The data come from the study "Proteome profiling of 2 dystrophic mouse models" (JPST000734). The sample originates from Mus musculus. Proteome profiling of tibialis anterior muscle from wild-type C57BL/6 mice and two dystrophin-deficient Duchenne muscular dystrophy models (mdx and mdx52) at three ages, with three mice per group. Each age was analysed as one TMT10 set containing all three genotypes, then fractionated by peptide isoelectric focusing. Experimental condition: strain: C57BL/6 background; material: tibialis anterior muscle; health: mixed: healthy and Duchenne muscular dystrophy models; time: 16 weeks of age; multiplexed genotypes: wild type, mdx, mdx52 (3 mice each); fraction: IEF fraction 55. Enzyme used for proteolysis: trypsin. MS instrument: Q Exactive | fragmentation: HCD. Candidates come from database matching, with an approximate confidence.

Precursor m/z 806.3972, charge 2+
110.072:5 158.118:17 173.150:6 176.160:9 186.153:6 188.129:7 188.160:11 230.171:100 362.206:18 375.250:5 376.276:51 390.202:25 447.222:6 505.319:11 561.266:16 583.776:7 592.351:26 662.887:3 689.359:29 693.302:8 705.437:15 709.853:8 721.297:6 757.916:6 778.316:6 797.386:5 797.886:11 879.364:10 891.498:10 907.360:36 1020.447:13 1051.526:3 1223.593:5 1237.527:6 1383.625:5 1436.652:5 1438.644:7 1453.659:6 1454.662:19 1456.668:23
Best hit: (tmt)-C(cam)GNC(cam)GEISEK(tmt)
Certainty: confident, 99%
PTMs: a TMT 6/10/11-plex tag on the N-terminus, carbamidomethylation on C1, carbamidomethylation on C4 and a TMT 6/10/11-plex tag on K10
Mass error: +0.0 ppm
Explained intensity: 66%
Backbone bonds with an ion: 9 of 9
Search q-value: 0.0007
Source protein: CXXC motif containing zinc binding protein (Czib, Q8BHG2)
Location: 33-42
Protein's organism: Mus musculus
Observed mass: 1610.780 Da
Residues the ladder does not order: none
Ions assigned:
110.072 5 ?
158.118 17 ?
173.150 6 ?
176.160 9 ?
186.153 6 ?
188.129 7 ?
188.160 11 ?
230.171 100 tag ion
362.206 18 a1
375.250 5 ?
376.276 51 y1
390.202 25 b1
447.222 6 b2
505.319 11 y2
561.266 16 b3
583.776 7 ?
592.351 26 y3
662.887 3 ?
689.359 29 ?
693.302 8 a4
705.437 15 y4
709.853 8 ?
721.297 6 b4
757.916 6 ?
778.316 6 b5
797.386 5 precursor-H2O^2+
797.886 11 precursor-NH3^2+
879.364 10 a6
891.498 10 y6
907.360 36 b6
1020.447 13 b7
1051.526 3 y7
1223.593 5 ?
1237.527 6 ?
1383.625 5 ?
1436.652 5 ?
1438.644 7 ?
1453.659 6 ?
1454.662 19 ?
1456.668 23 ?